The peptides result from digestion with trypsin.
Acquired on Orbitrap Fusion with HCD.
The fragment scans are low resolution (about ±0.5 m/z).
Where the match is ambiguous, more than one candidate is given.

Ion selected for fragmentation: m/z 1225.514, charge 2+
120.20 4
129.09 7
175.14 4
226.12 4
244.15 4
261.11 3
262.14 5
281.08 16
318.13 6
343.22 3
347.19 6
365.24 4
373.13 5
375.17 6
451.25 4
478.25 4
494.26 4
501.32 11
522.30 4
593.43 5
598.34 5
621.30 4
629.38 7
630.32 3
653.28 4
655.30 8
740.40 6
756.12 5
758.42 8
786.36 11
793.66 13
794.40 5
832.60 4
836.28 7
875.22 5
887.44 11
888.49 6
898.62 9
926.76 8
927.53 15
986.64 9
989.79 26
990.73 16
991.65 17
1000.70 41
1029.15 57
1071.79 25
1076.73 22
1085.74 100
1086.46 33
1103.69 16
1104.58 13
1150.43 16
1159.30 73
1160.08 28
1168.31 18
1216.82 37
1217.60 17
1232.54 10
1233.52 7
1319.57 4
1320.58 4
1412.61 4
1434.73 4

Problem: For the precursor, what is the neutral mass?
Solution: Computed: 2449.013 Da. Method: (m/z − 1.00728) × 2.

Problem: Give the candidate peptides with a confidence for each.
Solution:
1. KDEKKEESEESDDDMGFGLFD | confident

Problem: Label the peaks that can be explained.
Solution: y2 = 281.08; y4 = 451.25; y5 = 598.34; y6 = 655.30; y7 = 786.36; b2 = 244.15; b3 = 373.13; b4 = 501.32; b5 = 629.38; b6 = 758.42; b7 = 887.44; b10 = 1232.54; b11 = 1319.57; b12 = 1434.73; b15^2 = 898.62; b17^2 = 1000.70; b18^2 = 1029.15; b19^2 = 1085.74; b20^2 = 1159.30; b2-H2O = 226.12; b6-H2O = 740.40; b9-NH3 = 1086.46; b9 or y19^2 = 1103.69; precursor-H2O^2 = 1216.82; imm(F) = 120.20; b5 iso1 = 630.32; b7 iso1 = 888.49; b10 iso1 = 1233.52; b11 iso1 = 1320.58

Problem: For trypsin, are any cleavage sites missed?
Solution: 3: after K1, K4 and K5.

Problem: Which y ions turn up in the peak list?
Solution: y2, y4, y5, y6 and y7.

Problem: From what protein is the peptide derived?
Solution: Large ribosomal subunit protein P2 (Rplp2, P99027), residues 95 to 115 (shared; other genes: 1).

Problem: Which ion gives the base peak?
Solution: Peak at m/z 1085.74, assigned b19^2: the first 19 residues (KDEKKEESEESDDDMGFGL), charge 2+.